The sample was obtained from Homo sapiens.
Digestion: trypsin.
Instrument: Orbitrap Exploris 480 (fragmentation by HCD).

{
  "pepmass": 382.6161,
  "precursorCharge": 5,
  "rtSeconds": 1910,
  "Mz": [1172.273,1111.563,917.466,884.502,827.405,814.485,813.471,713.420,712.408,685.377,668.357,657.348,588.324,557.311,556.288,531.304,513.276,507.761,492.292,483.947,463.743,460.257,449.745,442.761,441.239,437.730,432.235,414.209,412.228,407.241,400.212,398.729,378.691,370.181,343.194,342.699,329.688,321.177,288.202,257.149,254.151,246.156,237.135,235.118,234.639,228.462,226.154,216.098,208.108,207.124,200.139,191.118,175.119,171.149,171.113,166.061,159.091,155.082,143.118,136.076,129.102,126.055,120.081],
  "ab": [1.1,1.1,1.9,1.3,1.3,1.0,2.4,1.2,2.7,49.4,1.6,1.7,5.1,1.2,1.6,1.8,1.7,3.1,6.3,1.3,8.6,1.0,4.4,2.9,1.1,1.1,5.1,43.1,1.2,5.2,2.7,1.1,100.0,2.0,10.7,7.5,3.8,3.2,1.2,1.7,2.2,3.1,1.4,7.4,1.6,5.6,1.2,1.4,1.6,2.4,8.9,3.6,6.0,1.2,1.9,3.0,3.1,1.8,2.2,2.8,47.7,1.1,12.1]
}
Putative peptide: RRAEAGDAVVAKPGVWAR
Conf.: near certain
Mods: none
Calculated monoisotopic mass: 1908.0442 Da
Mass error: -0.0 ppm
Intensity explained: 69%
Cleavages seen: 13 of 17
From protein: Mitochondrial import inner membrane translocase subunit Tim29 (TIMM29, Q9BSF4)
Protein positions: 13-30
Measured neutral mass: 1908.044 Da
Residues whose order the peaks leave open: R1-E4, A5-G6
What each peak is: 143.118 -> internal-AV-CO, 155.082 -> internal-PG, 159.091 -> W immonium, 171.113 -> internal-AV, 175.119 -> y1, 200.139 -> internal-AK, 208.108 -> y3-NH3++, 226.154 -> internal-KP, 246.156 -> y2, 254.151 -> internal-PGV, 257.149 -> b4++, 321.177 -> b6++, 343.194 -> y6++, 370.181 -> b7-NH3++, 378.691 -> b7++, 398.729 -> y7-NH3++, 407.241 -> y7++, 414.209 -> b8++, 432.235 -> y3, 442.761 -> y8++, 460.257 -> b14+++, 463.743 -> b9++, 492.292 -> y9++, 513.276 -> b10++, 531.304 -> y4, 588.324 -> y5, 668.357 -> y6-NH3, 685.377 -> y6, 813.471 -> y7, 827.405 -> b8, 884.502 -> y8